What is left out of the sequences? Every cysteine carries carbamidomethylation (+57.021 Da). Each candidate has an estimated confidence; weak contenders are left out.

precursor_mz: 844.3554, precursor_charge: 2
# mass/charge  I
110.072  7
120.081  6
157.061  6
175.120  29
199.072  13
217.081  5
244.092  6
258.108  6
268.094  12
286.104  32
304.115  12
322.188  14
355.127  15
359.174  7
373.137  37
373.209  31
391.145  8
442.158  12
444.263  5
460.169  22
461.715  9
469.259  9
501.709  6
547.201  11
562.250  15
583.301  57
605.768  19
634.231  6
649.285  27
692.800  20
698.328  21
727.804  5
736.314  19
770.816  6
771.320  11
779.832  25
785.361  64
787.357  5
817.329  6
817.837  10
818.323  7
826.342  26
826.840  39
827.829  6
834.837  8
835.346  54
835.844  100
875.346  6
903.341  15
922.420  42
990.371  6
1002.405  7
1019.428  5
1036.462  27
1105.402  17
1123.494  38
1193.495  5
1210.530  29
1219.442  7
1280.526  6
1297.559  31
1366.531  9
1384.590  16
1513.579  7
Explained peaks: 175.120 y1, 322.188 y2, 469.259 y3, 583.301 y4, 698.328 y5, 785.361 y6, 922.420 y7, 461.715 y7++, 1036.462 y8, 1123.494 y9, 562.250 y9++, 1210.530 y10, 605.768 y10++, 1297.559 y11, 649.285 y11++, 1384.590 y12, 692.800 y12++, 736.314 y13++, 779.832 y14++, 217.081 b2, 304.115 b3, 391.145 b4, 903.341 b9, 990.371 b10, 1105.402 b11, 1219.442 b12, 1366.531 b13, 1513.579 b14, 1019.428 y8-NH3, 1193.495 y10-NH3, 1280.526 y11-NH3, 727.804 y13-NH3++, 771.320 y14-NH3++, 199.072 b2-H2O, 286.104 b3-H2O, 373.137 b4-H2O, 460.169 b5-H2O, 547.201 b6-H2O, 634.231 b7-H2O, 875.346 a9, 835.346 precursor-H2O++, 835.844 precursor-NH3++, 110.072 immonium H, 120.081 immonium F
Peptide candidates: {"(ac)-SSSSSSSNHSDNFFR": "99%"}
Formula: C68H98N22O29; Theoretical neutral mass: 1686.6870 Da; Matched intensity: 80%; Bond coverage: 14 of 14; Protein match: Phosphatidylinositol-3,5-bisphosphate 3-phosphatase MTMR14 (MTMR14, Q8NCE2); Residues: 512-526; Species: Homo sapiens; Neutral mass: 1686.696 Da; Order taken from the database: none

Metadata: The sample was taken from Homo sapiens. Peptides were produced with trypsin as the protease. The technique used to fragment the peptides was HCD.